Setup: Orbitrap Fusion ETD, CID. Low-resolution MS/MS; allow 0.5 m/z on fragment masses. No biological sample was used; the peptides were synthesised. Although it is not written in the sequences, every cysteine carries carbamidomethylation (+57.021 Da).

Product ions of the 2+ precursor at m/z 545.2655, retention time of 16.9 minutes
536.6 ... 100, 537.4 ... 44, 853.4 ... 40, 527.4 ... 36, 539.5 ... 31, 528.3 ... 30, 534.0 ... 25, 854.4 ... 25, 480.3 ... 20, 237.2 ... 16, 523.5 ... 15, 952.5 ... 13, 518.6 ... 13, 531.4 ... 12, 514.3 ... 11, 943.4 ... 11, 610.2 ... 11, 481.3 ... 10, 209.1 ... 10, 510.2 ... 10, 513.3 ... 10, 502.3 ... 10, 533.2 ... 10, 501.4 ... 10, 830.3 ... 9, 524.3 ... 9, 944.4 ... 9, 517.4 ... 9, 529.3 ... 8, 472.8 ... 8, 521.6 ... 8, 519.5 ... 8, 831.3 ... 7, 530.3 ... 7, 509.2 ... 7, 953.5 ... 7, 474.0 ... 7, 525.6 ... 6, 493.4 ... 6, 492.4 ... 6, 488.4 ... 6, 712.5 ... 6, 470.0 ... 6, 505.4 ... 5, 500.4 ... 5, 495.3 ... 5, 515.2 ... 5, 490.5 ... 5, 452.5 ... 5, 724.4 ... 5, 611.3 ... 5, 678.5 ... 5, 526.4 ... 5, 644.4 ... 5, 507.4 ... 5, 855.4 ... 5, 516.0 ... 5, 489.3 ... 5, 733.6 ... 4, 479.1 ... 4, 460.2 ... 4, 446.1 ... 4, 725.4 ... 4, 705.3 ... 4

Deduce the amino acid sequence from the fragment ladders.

The precursor ion (m/z 545.2655, charge 2+) has a neutral mass of 1088.516 Da.

y series, C-terminal end first, starting from the mass of water plus a proton (19.018):
y? 480.3: +461.3 = residues left unassigned
y? 724.4: +244.1 = a gap that could be D + E, or F + P, or L/I + M, or M(+15.99) + P
y? 853.4: +129.0 = E
y? 952.5: +99.1 = V
Subtract the last y ion from the whole peptide (MH+): 137.0 = H

b-ion series, N-terminus onward, starting at 1.007 (a proton):
b2 237.2: +236.2 = a gap that could be H + V
b4 495.3: +258.1 = tentatively E + E
b5 610.2: +114.9 = D
b7 830.3: +220.1 = a gap that could be G + Y
b8 943.4: +113.1 = L/I
Last b -> MH+ - H2O (whole peptide): 128.1 = K/Q

The complement of y 724.4 lies 129.2 from b 495.3: E

So far the sequence reads HVEED[gap 220.1]L(K/Q), with masses in place of the unread parts. Any L could be I.

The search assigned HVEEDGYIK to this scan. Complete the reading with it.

GY weighs 220.085, for the gap of 220.1.
Its calculated mass is 1088.514 Da, and the precursor gives 1088.516.

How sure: 0.99
Matched peaks: 209.1 = a2, 237.2 = b2, 480.3 = y4, 495.3 = b4, 536.6 = prec-H2O 2+, 610.2 = b5, 611.3 = b5 13C, 724.4 = y6, 830.3 = b7, 853.4 = y7, 854.4 = y7 13C, 943.4 = b8, 952.5 = y8, 953.5 = y8 13C